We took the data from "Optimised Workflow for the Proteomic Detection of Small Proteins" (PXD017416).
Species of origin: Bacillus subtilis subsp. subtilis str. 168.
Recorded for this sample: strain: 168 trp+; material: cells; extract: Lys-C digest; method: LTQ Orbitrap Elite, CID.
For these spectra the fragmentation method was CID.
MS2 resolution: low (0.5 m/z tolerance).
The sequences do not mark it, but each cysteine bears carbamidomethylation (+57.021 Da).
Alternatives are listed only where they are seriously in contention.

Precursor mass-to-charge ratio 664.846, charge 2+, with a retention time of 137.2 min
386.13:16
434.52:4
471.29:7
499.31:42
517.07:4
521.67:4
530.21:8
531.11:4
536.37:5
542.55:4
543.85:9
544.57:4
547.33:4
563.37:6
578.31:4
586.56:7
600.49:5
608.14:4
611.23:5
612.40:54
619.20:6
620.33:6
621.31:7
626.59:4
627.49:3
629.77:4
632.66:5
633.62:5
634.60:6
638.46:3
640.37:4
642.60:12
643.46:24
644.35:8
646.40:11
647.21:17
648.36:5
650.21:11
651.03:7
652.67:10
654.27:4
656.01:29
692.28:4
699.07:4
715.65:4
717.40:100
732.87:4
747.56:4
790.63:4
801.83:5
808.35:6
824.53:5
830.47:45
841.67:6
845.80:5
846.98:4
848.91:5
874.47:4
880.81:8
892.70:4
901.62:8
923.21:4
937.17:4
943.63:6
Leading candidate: (carb)-LNDIIPGEWTK
Confidence: probable, 90%
Formula: C60H93N15O19
Calculated mass: 1327.6772 Da
Explained intensity: 50%
Bond coverage: 5 of 10
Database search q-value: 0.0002
Source protein: Immunity protein YezG (yezG, C0H3X4)
Position in protein: 12-22
Measured neutral mass: 1327.677 Da
Order not fixed by the main ion series: L1-N2, P6-G7, E8-K11
Peak assignments:
386.13:16 "b3"
434.52:4 "?"
471.29:7 "a4"
499.31:42 "b4"
517.07:4 "?"
521.67:4 "?"
530.21:8 "y9^2"
531.11:4 "?"
536.37:5 "?"
542.55:4 "?"
543.85:9 "?"
544.57:4 "?"
547.33:4 "?"
563.37:6 "y4"
578.31:4 "?"
586.56:7 "?"
600.49:5 "?"
608.14:4 "?"
611.23:5 "?"
612.40:54 "b5"
619.20:6 "?"
620.33:6 "?"
621.31:7 "?"
626.59:4 "?"
627.49:3 "?"
629.77:4 "?"
632.66:5 "?"
633.62:5 "?"
634.60:6 "?"
638.46:3 "?"
640.37:4 "?"
642.60:12 "?"
643.46:24 "?"
644.35:8 "?"
646.40:11 "?"
647.21:17 "?"
648.36:5 "?"
650.21:11 "?"
651.03:7 "?"
652.67:10 "?"
654.27:4 "?"
656.01:29 "precursor-18^2"
692.28:4 "?"
699.07:4 "?"
715.65:4 "?"
717.40:100 "y6"
732.87:4 "?"
747.56:4 "?"
790.63:4 "?"
801.83:5 "?"
808.35:6 "?"
824.53:5 "?"
830.47:45 "y7"
841.67:6 "?"
845.80:5 "?"
846.98:4 "?"
848.91:5 "?"
874.47:4 "?"
880.81:8 "?"
892.70:4 "?"
901.62:8 "?"
923.21:4 "?"
937.17:4 "?"
943.63:6 "y8"